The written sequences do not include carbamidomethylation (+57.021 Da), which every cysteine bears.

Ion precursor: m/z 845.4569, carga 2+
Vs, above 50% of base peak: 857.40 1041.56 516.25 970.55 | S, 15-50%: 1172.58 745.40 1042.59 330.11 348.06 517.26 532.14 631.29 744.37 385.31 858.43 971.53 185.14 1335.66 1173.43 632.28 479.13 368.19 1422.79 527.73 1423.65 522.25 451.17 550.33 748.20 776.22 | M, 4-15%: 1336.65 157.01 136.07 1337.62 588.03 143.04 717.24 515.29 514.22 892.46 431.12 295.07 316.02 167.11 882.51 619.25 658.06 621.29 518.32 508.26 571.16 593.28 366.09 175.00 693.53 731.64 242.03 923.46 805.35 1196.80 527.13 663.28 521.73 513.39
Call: GIPSYMAILLDMPLR
Estimated probability: 0.99
Elemental formula: C77H128N18O20S2 | Calculated monoisotopic mass: 1688.8994 Da | Precursor error: -0.1 ppm | Protein match: DNA-directed RNA polymerase subunit gamma (rpoC1, Q110H2) | Location: 119-133 | Taxon: Trichodesmium erythraeum
Assigned peaks: imm Y = 136.07, a2 = 143.04, y1-H2O = 157.01, y1 = 175.00, y3-NH3 = 368.19, y3 = 385.31, y4 = 516.25, y4 isotope = 517.26, a6 = 621.29, y5 or b6-H2O = 631.29, y6 = 744.37, a8 = 805.35, y7 = 857.40, y7 isotope = 858.43, y8 = 970.55, y8 isotope = 971.53, y9 = 1041.56, y9 isotope = 1042.59, y10 = 1172.58, y10 isotope = 1173.43, y11 = 1335.66, y11 isotope = 1336.65, y12 = 1422.79, y12 isotope = 1423.65

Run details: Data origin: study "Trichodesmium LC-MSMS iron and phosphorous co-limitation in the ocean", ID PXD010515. Organism of origin: Trichodesmium erythraeum IMS101. Experimental condition: strain: IMS101. Digestion protease: trypsin. The experiment used Orbitrap Fusion as its mass spectrometer. MS2 resolution: low (0.5 m/z tolerance).